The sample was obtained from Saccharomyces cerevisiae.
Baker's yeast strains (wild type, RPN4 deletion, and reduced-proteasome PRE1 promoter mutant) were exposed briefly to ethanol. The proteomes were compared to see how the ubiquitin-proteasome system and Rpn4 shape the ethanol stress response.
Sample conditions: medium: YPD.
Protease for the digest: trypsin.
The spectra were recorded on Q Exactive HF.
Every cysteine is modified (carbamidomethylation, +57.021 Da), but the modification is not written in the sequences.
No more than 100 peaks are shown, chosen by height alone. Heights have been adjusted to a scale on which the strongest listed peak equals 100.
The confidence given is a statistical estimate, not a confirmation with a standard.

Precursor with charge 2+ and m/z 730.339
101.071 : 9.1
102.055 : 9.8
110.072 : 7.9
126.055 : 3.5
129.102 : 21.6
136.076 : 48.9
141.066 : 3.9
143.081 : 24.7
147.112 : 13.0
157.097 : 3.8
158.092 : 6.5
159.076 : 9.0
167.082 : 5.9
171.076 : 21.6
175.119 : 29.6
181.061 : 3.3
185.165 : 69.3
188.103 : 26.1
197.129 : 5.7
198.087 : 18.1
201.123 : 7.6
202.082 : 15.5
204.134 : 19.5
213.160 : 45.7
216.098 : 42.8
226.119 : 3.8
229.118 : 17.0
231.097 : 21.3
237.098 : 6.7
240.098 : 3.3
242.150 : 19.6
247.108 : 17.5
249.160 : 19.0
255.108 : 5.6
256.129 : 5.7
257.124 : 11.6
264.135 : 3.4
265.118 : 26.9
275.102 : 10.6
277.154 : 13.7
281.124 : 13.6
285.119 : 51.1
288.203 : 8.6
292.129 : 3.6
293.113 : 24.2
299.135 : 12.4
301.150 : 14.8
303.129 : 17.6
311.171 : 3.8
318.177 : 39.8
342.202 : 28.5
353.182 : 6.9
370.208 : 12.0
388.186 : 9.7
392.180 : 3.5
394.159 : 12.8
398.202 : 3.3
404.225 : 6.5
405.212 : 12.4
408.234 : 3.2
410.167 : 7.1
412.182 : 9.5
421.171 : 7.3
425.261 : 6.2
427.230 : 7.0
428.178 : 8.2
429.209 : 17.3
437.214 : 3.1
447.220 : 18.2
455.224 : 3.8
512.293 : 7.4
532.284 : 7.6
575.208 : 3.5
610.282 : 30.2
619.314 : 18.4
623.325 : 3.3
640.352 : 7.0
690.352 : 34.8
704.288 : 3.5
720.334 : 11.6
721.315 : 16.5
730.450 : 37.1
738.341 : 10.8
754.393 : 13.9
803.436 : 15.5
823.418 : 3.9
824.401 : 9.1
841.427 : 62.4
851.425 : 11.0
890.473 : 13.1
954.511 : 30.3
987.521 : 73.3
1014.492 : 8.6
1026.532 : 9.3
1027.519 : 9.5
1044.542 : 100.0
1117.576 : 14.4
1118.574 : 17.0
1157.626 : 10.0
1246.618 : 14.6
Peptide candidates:
1. NTTEYLQYENGK [confident, 99%]
Chemical formula: C63H94N16O24; Calculated monoisotopic mass: 1458.6627 Da; Cleavages seen: 9 of 11; Species: Saccharomyces cerevisiae; Precursor neutral mass: 1458.663 Da; Termini: one end was not made by the enzyme
Identified fragments: 147.112 is y1 +K, 204.134 is y2 +G, 318.177 is y3 +N, 447.220 is y4 +E, 610.282 is y5 +Y, 738.341 is y6 +Q, 851.425 is y7 +L, 1014.492 is y8 +Y, 216.098 is b2 +NT, 129.102 is y1-H2O, 301.150 is y3-NH3, 429.209 is y4-H2O, 720.334 is y6-H2O, 721.315 is y6-NH3, 198.087 is b2-H2O, 299.135 is b3-H2O, 428.178 is b4-H2O, 188.103 is a2, 394.159 is int TEY, 405.212 is int YLQ, 421.171 is int QYE, 101.071 is imm Q, 102.055 is imm E, 136.076 is imm Y